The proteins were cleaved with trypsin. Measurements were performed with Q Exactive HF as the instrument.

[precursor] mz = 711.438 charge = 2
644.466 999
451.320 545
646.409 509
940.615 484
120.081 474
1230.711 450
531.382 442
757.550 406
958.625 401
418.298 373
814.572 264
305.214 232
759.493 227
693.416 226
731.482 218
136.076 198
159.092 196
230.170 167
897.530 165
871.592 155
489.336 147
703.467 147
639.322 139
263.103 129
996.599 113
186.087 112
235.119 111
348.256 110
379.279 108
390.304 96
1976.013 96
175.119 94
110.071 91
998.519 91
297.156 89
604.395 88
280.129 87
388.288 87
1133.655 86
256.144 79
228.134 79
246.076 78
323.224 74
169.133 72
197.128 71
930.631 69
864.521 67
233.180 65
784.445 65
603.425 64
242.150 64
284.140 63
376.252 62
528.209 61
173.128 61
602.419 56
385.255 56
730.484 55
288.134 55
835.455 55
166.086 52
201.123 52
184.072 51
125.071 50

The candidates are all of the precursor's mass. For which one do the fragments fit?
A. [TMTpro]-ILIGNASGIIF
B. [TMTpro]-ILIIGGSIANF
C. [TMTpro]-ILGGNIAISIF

Option B.

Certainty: very high, 99%
Interpreted peaks: 120.081 (Imm-F), 166.086 (y1), 173.128 (internal SI-CO), 186.087 (internal AN), 201.123 (internal SI), 228.134 (internal IGG), 263.103 (y2-NH3), 280.129 (y2), 305.214 (cleaved tag), 390.304 (a1), 418.298 (b1), 531.382 (b2), 644.466 (b3), 757.550 (b4), 814.572 (b5), 871.592 (b6), 930.631 (a7), 940.615 (b7-H2O), 958.625 (b7)